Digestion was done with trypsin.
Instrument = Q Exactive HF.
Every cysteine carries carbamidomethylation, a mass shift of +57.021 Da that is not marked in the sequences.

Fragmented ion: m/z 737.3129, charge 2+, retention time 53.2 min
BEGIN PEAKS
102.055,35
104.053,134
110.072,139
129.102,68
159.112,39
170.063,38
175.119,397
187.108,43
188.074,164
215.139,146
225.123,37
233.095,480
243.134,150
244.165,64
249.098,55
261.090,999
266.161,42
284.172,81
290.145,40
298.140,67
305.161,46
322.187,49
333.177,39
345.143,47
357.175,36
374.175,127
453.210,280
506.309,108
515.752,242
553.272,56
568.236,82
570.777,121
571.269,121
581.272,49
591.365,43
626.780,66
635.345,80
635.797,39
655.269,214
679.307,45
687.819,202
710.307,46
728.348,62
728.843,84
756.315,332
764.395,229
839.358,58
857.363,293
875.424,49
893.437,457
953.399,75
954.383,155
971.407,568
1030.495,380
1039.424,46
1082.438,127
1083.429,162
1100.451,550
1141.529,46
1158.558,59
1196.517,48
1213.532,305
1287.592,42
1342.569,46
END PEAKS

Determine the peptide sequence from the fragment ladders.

The precursor at m/z 737.3129, charge 2+, has a neutral mass of 1472.611 Da.

We read the y series from the C-terminus, starting from water plus a proton (19.018):
y1 175.119: +156.101 = R
y2 290.145: +115.026 = D
y3 453.210: +163.065 = Y
y4 568.236: +115.026 = D
y5 655.269: +87.033 = S
y6 756.315: +101.046 = T
y7 857.363: +101.048 = T
y8 971.407: +114.044 = N
y9 1100.451: +129.044 = E
y10 1213.532: +113.081 = L/I
y11 1342.569: +129.037 = E
Mass difference, last y ion to MH+: 131.05 = M

We read the b series from the N-terminus, starting from a proton (1.007):
b2 261.090: +260.083 = possibly E + M
b3 374.175: +113.085 = L/I

The matched sequence, MEIENTTSDYDR, has a theoretical mass of 1472.609 Da. Caveat: nothing in these steps tells L from I.

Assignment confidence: confident
Interpreted peaks: 102.055 imm(E), 104.053 imm(M), 175.119 y1, 215.139 int(EI-CO), 225.123 int(EI-H2O), 233.095 a2, 243.134 int(EI), 261.090 b2, 290.145 y2, 345.143 int(ENT), 357.175 int(IEN), 374.175 b3, 453.210 y3, 568.236 y4, 655.269 y5, 756.315 y6, 839.358 y7-H2O, 857.363 y7, 953.399 y8-H2O, 954.383 y8-NH3, 971.407 y8, 1082.438 y9-H2O, 1083.429 y9-NH3, 1100.451 y9, 1196.517 y10-NH3, 1213.532 y10, 1342.569 y11